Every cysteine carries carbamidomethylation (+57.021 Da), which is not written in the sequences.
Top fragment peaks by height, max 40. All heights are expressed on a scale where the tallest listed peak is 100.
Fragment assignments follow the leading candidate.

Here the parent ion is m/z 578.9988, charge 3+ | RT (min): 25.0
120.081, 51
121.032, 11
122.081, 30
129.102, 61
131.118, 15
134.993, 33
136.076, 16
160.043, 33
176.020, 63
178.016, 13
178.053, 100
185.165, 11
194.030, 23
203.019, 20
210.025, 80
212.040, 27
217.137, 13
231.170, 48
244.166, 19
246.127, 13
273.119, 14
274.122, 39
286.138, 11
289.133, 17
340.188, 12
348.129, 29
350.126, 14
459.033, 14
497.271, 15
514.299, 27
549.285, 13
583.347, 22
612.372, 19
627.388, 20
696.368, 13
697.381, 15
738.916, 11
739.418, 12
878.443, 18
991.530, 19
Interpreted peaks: 231.170 [y(2) +LV] | 274.122 [b(2) +IC] | 549.285 [b(4) +KF] | 878.443 [b(7) +TEV] | 991.530 [b(8) +L] | 696.368 [b(12) 2+] | 246.127 [a(2)] | 273.119 [internal TNG] | 120.081 [imm. F]
Candidate: ICKFTEVLKTNGLLV
Conf.: high, 90%
Runners-up: n/a
Chemical formula: C79H135N19O22S
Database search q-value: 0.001
Observed mass: 1733.975 Da
Residues whose order the peaks leave open: I1-C2, K3-F4, T5-V7, K9-G12, L14-V15

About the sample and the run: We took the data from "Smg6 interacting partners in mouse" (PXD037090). Species of origin: Mus musculus. Experimental condition: material: testis lysate; treatment: immunoprecipitation with anti-SMG6. Digestion: trypsin. Data were collected with HCD fragmentation on LTQ Orbitrap Elite.